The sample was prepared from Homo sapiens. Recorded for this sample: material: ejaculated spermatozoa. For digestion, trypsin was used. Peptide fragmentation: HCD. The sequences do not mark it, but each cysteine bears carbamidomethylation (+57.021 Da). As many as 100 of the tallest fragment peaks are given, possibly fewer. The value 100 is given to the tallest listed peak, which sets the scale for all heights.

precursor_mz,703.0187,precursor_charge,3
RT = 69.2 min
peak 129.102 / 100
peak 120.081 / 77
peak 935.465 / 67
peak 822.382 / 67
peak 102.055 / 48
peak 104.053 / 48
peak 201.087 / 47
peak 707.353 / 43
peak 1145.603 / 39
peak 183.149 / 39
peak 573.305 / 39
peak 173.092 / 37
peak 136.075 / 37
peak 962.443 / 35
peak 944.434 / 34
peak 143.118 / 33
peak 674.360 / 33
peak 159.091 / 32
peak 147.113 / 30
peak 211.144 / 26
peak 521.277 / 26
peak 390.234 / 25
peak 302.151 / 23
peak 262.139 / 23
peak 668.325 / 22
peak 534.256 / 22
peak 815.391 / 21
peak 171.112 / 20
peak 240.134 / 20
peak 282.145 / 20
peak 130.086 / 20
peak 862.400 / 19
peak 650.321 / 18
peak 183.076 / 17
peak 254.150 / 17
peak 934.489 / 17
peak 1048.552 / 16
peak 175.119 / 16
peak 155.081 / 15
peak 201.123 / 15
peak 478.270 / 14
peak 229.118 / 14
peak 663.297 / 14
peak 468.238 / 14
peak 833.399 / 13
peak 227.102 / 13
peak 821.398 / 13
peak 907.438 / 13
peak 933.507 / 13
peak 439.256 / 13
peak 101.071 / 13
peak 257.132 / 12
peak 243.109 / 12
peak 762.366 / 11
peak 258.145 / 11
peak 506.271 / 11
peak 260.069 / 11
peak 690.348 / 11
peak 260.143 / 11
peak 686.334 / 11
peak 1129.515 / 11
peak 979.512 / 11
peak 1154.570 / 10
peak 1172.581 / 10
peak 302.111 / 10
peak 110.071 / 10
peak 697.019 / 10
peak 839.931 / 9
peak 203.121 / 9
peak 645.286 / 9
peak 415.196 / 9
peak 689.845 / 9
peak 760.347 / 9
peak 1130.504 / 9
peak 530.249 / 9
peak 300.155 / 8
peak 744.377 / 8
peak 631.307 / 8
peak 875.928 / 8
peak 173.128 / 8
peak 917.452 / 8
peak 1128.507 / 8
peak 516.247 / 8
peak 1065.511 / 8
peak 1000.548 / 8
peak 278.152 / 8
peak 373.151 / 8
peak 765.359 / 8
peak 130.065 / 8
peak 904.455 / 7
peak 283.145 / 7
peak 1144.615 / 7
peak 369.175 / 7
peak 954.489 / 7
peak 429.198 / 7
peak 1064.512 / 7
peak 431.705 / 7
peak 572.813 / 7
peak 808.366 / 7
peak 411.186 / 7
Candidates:
1) EAVEKEFEPLLN[+0.9840]WMKDK (prob. 99%)
Share of listed intensity explained: 70% | Backbone bonds with an ion: 14 of 16
Fragment assignments: 147.113 = y1; 262.139 = y2; 390.234 = y3; 521.277 = y4; 707.353 = y5; 822.382 = y6; 935.465 = y7; 468.238 = y7^2; 1048.552 = y8; 1145.603 = y9; 573.305 = y9^2; 839.931 = y13^2; 904.455 = y14^2; 201.087 = b2; 300.155 = b3; 429.198 = b4; 686.334 = b6; 833.399 = b7; 962.443 = b8; 530.249 = b9^2; 1172.581 = b10; 129.102 = y1-18; 130.086 = y1-17; 917.452 = y7-18; 183.076 = b2-18; 282.145 = b3-18; 411.186 = b4-18; 668.325 = b6-18; 815.391 = b7-18; 944.434 = b8-18; 1154.570 = b10-18; 102.055 = a1; 173.092 = a2; 697.019 = prec-18^3; 143.118 = internal AV-28; 171.112 = internal AV; 183.149 = internal PL-28; 201.123 = internal VE-28; 211.144 = internal PL; 227.102 = internal EP; 229.118 = internal VE; 240.134 = internal EK-18; 258.145 = internal EK; 260.143 = internal MK; 302.111 = internal N[+0.9840]W; 415.196 = internal LN[+0.9840]W; 439.256 = internal PLLN[+0.9840]; 534.256 = internal EKEF; 104.053 = imm M; 120.081 = imm F; 159.091 = imm W